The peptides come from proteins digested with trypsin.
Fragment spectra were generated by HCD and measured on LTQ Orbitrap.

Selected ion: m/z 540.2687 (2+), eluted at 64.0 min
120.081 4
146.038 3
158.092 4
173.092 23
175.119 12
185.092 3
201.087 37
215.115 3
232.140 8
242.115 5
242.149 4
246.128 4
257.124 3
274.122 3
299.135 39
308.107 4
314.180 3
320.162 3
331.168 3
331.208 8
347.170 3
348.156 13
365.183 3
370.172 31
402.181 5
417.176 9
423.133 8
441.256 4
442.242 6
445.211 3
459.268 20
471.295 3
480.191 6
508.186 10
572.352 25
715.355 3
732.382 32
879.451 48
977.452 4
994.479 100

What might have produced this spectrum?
{"[Dimethyl]-GDFC[Carbamidomethyl]IQVGR": "90%"}

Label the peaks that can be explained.
m/z 175.119: y_1 +R
m/z 232.140: y_2 +G
m/z 331.208: y_3 +V
m/z 459.268: y_4 +Q
m/z 572.352: y_5 +I
m/z 732.382: y_6 +C[Carbamidomethyl]
m/z 879.451: y_7 +F
m/z 994.479: y_8 +D
m/z 201.087: b_2 +[Dimethyl]-GD
m/z 348.156: b_3 +F
m/z 508.186: b_4 +C[Carbamidomethyl]
m/z 158.092: y_1-NH3
m/z 215.115: y_2-NH3
m/z 314.180: y_3-NH3
m/z 441.256: y_4-H2O
m/z 442.242: y_4-NH3
m/z 715.355: y_6-NH3
m/z 977.452: y_8-NH3
m/z 173.092: a_2
m/z 320.162: a_3
m/z 480.191: a_4
m/z 242.149: int(IQ)
m/z 246.128: int(C[Carbamidomethyl]I-CO)
m/z 274.122: int(C[Carbamidomethyl]I)
m/z 308.107: int(FC[Carbamidomethyl])
m/z 402.181: int(C[Carbamidomethyl]IQ)
m/z 423.133: int(DFC[Carbamidomethyl])
m/z 120.081: imm F